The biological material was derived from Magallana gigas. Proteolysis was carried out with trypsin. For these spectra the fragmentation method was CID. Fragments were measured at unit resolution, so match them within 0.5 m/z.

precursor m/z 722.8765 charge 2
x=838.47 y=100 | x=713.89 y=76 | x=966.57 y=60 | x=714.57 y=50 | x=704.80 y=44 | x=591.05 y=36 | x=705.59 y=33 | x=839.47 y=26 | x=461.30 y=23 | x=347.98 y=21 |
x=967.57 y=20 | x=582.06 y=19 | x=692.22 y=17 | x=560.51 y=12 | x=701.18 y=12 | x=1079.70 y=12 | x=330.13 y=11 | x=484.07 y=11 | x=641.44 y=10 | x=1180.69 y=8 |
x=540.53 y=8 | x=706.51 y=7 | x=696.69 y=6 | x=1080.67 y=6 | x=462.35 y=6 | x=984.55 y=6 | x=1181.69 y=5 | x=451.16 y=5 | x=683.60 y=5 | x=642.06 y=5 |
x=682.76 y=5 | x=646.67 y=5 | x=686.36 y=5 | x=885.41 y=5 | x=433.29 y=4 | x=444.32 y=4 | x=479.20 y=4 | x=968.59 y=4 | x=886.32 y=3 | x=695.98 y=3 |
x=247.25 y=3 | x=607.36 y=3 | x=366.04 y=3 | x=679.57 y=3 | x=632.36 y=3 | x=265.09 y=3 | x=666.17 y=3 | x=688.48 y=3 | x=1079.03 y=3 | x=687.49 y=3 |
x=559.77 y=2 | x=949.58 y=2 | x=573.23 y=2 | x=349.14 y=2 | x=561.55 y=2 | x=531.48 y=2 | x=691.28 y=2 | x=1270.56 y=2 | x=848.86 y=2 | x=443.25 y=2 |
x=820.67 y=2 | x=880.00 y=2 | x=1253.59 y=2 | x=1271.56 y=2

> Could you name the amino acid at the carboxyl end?
R, that is, arginine.

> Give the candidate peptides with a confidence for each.
YTTLKDYVNTAR - almost certain, 99%

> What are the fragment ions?
247.25 b2-H2O
265.09 b2
443.25 y4-H2O
444.32 y4-NH3
461.30 y4 or b4-H2O
479.20 b4
484.07 y8++ or b8-H2O++
540.53 y9++
560.51 y5
561.55 y5 isotope
582.06 y10-H2O++
591.05 y10++
607.36 b5
641.44 y11++
713.89 precursor-H2O++
838.47 y7
839.47 y7 isotope
885.41 b7
949.58 y8-NH3
966.57 y8
984.55 b8
1079.70 y9
1180.69 y10
1253.59 b11-NH3
1270.56 b11
1271.56 b11 isotope

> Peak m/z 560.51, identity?
m/z 560.51 is assigned as y5, that is, the last 5 residues (VNTAR), charge 1+.